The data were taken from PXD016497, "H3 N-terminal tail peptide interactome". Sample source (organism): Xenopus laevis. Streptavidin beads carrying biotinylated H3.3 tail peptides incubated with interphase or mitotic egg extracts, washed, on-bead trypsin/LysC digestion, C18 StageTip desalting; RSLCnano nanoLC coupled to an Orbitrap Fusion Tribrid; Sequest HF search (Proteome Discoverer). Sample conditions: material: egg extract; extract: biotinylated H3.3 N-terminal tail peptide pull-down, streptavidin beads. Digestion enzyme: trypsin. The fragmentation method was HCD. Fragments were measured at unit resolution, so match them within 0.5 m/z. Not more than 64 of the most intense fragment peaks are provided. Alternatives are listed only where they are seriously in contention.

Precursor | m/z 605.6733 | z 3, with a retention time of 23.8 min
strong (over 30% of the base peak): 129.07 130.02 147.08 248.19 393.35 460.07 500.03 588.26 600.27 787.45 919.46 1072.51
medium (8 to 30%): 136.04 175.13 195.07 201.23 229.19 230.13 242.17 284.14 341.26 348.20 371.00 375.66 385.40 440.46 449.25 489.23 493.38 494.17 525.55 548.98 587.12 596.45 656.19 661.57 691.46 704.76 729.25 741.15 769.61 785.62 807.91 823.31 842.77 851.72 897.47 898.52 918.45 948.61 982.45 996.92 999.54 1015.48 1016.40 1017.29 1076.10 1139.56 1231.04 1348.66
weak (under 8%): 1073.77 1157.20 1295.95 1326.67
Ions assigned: 147.08 (y1); 248.19 (y2); 918.45 (y8); 588.26 (y10 2+); 787.45 (y13 2+); 525.55 (y13 3+); 851.72 (y14 2+); 242.17 (b2); 769.61 (b6); 385.40 (b6 2+); 897.47 (b7); 449.25 (b7 2+); 129.07 (y1-H2O); 230.13 (y2-H2O); 440.46 (b7-H2O 2+); 460.07 (y8 2+ or y4)
First choice: LKERLEQPMTEIVTK
P(correct): 0.99
Not ruled out: none in contention
Modified residues: none
Chemical formula: C79H139N21O25S
Calculated mass: 1813.9972 Da
Bond coverage: 7 of 14
Observed mass: 1813.998 Da
Order not fixed by the main ion series: E3-L5, P8-V13